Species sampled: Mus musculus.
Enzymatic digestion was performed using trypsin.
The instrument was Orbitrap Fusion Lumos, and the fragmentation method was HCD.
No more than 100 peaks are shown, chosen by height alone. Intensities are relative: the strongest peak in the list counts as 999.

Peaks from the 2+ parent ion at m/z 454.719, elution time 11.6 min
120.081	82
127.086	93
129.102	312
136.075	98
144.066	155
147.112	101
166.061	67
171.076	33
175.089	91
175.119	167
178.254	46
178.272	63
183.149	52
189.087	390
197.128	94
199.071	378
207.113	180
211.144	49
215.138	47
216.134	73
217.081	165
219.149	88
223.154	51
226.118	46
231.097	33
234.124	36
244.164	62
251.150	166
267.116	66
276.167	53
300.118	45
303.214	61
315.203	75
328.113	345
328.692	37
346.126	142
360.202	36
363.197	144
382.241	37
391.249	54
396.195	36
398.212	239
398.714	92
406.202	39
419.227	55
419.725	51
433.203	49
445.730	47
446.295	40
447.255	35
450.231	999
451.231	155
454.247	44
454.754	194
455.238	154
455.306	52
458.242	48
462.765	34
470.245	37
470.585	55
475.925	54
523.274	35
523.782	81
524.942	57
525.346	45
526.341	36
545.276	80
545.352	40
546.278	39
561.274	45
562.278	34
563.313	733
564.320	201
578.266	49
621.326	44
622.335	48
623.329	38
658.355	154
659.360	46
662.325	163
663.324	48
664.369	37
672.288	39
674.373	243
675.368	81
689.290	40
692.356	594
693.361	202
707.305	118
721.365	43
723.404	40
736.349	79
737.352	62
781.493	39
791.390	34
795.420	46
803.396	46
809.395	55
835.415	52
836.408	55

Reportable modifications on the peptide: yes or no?
No.

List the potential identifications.
DTEISSTR
Match confidence: 0.99
Also possible: none close

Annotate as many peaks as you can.
450.23: y4 | 563.31: y5 | 692.36: y6 | 189.09: a2 | 199.07: b2-H2O | 328.11: b3-H2O | 693.36: y6 M+1 | 564.32: y5 M+1 | 175.12: y1 | 217.08: b2 | 451.23: y4 M+1 | 363.20: y3 | 346.13: b3 | 276.17: y2 | 433.20: y4-NH3 | 231.10: int(TE)

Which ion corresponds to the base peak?
Ion y4 is the peak at m/z 450.231: the last 4 residues (SSTR), charge 1+.

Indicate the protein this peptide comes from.
Sarcolemmal membrane-associated protein (Slmap, Q3URD3), residues 584 to 591.

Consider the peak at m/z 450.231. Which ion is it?
Peak m/z 450.231 -> y4: the last 4 residues (SSTR), charge 1+.

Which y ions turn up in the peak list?
y1, y2, y3, y4, y5 and y6.